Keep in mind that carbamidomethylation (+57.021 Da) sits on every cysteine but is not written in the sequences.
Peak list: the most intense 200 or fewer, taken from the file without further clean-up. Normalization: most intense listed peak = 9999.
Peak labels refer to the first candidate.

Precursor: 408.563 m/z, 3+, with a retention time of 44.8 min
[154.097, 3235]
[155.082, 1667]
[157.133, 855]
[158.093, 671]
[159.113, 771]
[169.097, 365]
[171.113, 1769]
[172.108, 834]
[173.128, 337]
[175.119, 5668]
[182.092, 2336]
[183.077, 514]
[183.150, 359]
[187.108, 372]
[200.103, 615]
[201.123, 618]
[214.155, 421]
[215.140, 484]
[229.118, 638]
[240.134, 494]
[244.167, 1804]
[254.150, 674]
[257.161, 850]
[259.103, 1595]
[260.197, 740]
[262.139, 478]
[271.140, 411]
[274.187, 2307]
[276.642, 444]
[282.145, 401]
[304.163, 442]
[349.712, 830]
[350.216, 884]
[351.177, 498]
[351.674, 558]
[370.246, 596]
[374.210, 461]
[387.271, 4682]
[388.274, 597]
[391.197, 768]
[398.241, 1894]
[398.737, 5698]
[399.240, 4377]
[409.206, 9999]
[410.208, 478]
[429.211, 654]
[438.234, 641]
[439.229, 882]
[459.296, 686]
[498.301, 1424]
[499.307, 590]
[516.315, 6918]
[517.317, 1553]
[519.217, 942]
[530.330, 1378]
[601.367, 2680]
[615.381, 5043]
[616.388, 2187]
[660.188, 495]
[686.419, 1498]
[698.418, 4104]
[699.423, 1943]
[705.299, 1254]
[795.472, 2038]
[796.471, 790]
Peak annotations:
y2: 260.20
y4: 459.30
y5: 530.33
y6: 601.37
y7: 698.42
y7(2+): 349.71
y8: 795.47
y8(2+): 398.24
b2: 171.11
b5: 429.21
y3-H2O: 370.25
b3-H2O: 240.13
SGN internal: 259.10
AAQ internal: 271.14
PAAAQ internal: 439.23
y7+i: 699.42
y8+i: 796.47
Suggested sequence: AVSGNPPAAAQIK
Posterior probability: 0.99
Chemical formula: C53H90N16O17; Calculated monoisotopic mass: 1222.6670 Da; Bond coverage: 7 of 12; Organism: Pseudomonas aeruginosa; Precursor neutral mass: 1222.667 Da

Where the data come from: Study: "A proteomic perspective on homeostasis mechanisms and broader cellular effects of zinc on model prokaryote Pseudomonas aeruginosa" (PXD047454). Origin (species): Pseudomonas aeruginosa PAO1. The sample: material: cells; medium: M9 minimal medium; time: 16 h (mid-log phase). Peptides were produced with trypsin as the protease. Data acquired on Q Exactive.